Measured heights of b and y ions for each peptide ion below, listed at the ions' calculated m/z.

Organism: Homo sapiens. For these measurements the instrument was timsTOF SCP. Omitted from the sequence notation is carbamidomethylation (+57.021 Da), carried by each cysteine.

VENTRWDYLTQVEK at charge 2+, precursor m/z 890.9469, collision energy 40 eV
276.155 80 y2
375.224 77 y3
503.282 76 y4
600.310 67 b5
604.330 13 y5
717.414 61 y6
880.477 21 y7
901.416 77 b7
1064.480 29 b8
1177.564 68 b9
1278.611 100 b10
1406.670 62 b11

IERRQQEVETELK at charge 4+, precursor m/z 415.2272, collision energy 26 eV
342.201 21 b5^2
389.239 27 y3
399.235 54 b3
406.230 98 b6^2
470.752 76 b7^2
490.287 57 y4
520.286 100 b8^2
584.807 66 b9^2
619.330 31 y5
630.333 44 y10^2
718.398 44 y6
756.394 46 b12^2
940.496 64 b7

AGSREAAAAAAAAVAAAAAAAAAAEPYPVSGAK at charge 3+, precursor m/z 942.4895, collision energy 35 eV
275.171 45 y3
362.203 84 y4
461.272 59 y5
535.273 88 b13^2
558.325 50 y6
572.279 36 b6
584.807 42 b14^2
655.844 57 b16^2
691.363 92 b17^2
721.388 100 y7
726.881 37 b18^2
762.400 84 b19^2
785.390 36 b9
797.918 72 b20^2
818.441 64 y8
833.437 76 b21^2
868.956 76 b22^2
904.474 84 b23^2
927.464 38 b11
939.993 64 b24^2
947.483 43 y9
1004.514 23 b25^2
1018.520 39 y10
1089.557 30 y11
1310.681 27 b16

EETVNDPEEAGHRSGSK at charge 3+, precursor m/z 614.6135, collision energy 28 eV
259.092 33 b2
400.212 100 y8^2
459.209 47 b4
529.255 45 y10^2
534.299 51 y5
577.781 74 y11^2
635.295 52 y12^2
692.316 60 y13^2
741.850 46 y14^2
792.374 67 y15^2
848.364 46 b16^2

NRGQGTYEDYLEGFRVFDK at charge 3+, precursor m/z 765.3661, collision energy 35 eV
434.737 97 y7^2
456.231 72 b4
511.220 100 b9^2
555.801 72 y9^2
637.332 57 y10^2
664.378 34 y5
694.846 69 y11^2
777.364 72 b7
811.446 53 y6
868.468 84 y7
906.406 47 b8
997.510 48 y8
1021.433 44 b9
1110.594 60 y9
1184.497 43 b10

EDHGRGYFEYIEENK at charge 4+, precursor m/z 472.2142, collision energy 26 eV
245.077 11 b2
261.156 21 y2
326.644 22 b6^2
382.136 16 b3
390.198 13 y3
408.175 14 b7^2
481.709 16 b8^2
519.241 100 y4
546.231 39 b9^2
595.258 8 b5
627.762 17 b10^2
632.325 40 y5
646.296 10 y10^2
652.280 11 b6
795.388 2 y6
815.343 13 b7
962.411 12 b8
1091.454 13 b9
1254.517 7 b10

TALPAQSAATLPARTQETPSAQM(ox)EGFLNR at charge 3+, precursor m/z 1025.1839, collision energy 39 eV
383.229 81 b4
582.325 45 b6
633.301 86 y11^2
740.394 53 b8
912.479 72 b10
1024.995 97 y18^2
1025.563 100 b11